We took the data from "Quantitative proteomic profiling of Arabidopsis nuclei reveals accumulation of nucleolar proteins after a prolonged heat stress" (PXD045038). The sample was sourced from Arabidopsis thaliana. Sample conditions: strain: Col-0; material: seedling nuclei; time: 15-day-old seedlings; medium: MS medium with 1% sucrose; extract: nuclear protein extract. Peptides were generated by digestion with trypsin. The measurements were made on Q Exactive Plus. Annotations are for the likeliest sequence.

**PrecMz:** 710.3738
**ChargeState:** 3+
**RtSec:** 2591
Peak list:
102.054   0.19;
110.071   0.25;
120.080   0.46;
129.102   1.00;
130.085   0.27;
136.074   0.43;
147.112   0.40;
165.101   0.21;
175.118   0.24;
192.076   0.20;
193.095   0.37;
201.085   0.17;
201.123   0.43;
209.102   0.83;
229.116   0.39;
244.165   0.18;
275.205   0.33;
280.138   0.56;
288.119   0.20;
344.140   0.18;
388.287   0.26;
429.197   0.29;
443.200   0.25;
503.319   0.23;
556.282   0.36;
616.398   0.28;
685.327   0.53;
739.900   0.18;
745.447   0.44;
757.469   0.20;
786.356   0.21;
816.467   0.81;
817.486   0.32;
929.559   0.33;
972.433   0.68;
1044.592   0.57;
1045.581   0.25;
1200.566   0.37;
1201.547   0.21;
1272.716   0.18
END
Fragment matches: y1+ 147.11 | y2+ 275.21 | y3+ 388.29 | y4+ 503.32 | y5+ 616.40 | y6+ 745.45 | y7+ 816.47 | y8+ 929.56 | y9+ 1044.59 | y11+ 1272.72 | b2+ 209.10 | b3+ 280.14 | b4+ 443.20 | b5+ 556.28 | b6+ 685.33 | b9+ 972.43 | b11+ 1200.57 | y1-H2O+ 129.10 | y1-NH3+ 130.09 | int AE 201.09 | int DL-CO 201.12 | int DL 229.12 | int TAD 288.12 | int DLD 344.14 | int DLAE 429.20 | E immonium 102.05 | H immonium 110.07 | Y immonium 136.07
Suggested sequence: AHAYLETADLDLAELDIKK
Probability: 0.99
Calculated monoisotopic mass: 2128.1052 Da | Mass error: -2.6 ppm | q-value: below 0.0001 | Measured neutral mass: 2128.100 Da | Residues whose order the peaks leave open: A1-H2, T7-A8